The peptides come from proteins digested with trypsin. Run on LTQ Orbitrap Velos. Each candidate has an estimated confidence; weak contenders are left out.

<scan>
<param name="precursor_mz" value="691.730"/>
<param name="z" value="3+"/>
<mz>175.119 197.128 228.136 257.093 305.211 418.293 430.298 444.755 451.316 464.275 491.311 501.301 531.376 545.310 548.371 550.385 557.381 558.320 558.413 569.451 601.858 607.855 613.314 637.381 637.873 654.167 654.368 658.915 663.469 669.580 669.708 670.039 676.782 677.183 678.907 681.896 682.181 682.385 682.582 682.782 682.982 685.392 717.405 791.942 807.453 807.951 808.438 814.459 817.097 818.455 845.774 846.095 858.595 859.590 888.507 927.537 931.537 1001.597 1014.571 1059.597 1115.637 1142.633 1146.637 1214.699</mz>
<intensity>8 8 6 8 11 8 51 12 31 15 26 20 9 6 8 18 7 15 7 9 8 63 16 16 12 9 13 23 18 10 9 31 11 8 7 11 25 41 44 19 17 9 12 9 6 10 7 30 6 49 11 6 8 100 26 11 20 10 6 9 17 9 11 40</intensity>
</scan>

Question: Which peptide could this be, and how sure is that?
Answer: [+304.2054]-SVPPEISQITC[+57.0215]VAVIR
Confidence in the match: 0.99

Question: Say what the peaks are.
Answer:
818.455 → y7
814.459 → b5
491.311 → b2
931.537 → y8
717.405 → y6
927.537 → b6
305.211 → whole tag
1146.637 → y10
1059.597 → y9
791.942 → y14²⁺
1142.633 → b8
175.119 → y1
557.381 → y5
1014.571 → b7

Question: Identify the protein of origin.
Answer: PPIase cyclophilin-type domain-containing protein (PTTT1_LOCUS13384, A0A8J9S356), residues 131 to 146.

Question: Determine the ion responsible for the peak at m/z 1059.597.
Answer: Identity of m/z 1059.597: y9 - the last 9 residues (QITCVAVIR), charge 1+.

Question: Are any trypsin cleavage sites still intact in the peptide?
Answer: None were missed.

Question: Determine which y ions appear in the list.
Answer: y1, y5, y6, y7, y8, y9, y10 and y14.